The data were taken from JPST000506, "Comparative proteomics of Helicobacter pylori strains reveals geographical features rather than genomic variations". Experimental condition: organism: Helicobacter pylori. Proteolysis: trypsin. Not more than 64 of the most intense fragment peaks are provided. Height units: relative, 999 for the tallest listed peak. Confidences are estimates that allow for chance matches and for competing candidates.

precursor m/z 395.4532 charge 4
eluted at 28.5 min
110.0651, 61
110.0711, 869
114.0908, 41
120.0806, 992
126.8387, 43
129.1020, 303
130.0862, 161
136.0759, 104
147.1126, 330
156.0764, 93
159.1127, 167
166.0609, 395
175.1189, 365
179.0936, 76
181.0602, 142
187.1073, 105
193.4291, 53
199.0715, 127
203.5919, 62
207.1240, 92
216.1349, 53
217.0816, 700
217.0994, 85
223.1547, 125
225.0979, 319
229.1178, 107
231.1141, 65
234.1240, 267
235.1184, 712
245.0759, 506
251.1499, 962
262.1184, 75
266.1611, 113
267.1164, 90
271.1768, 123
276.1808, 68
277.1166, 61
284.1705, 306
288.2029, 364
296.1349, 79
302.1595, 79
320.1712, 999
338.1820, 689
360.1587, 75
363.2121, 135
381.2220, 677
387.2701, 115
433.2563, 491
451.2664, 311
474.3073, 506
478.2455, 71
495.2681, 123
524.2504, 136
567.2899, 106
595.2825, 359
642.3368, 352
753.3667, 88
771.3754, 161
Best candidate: IHSILDEEFNPHK - 0.99
Modified residues: none
Monoisotopic mass: 1577.7838 Da
Backbone bonds with an ion: 9 of 12
Protein match: Motility protein B (motB, Q9ZL29)
Neutral mass: 1577.784 Da
Residues the ladder does not order: I1-H2, L5-E7
Peak identities: 147.11 = y1 | 284.17 = y2 | 381.22 = y3 | 495.27 = y4 | 642.34 = y5 | 771.38 = y6 | 251.15 = b2 | 338.18 = b3 | 451.27 = b4 | 129.10 = y1-H2O | 130.09 = y1-NH3 | 266.16 = y2-H2O | 363.21 = y3-H2O | 478.25 = y4-NH3 | 753.37 = y6-H2O | 320.17 = b3-H2O | 433.26 = b4-H2O | 223.15 = a2 | 207.12 = PH-CO internal | 217.08 = DE-CO internal | 225.10 = HS internal | 229.12 = LD internal | 234.12 = FN-CO internal | 235.12 = PH internal | 245.08 = DE internal | 262.12 = FN internal | 277.12 = EF internal | 110.07 = immonium H | 120.08 = immonium F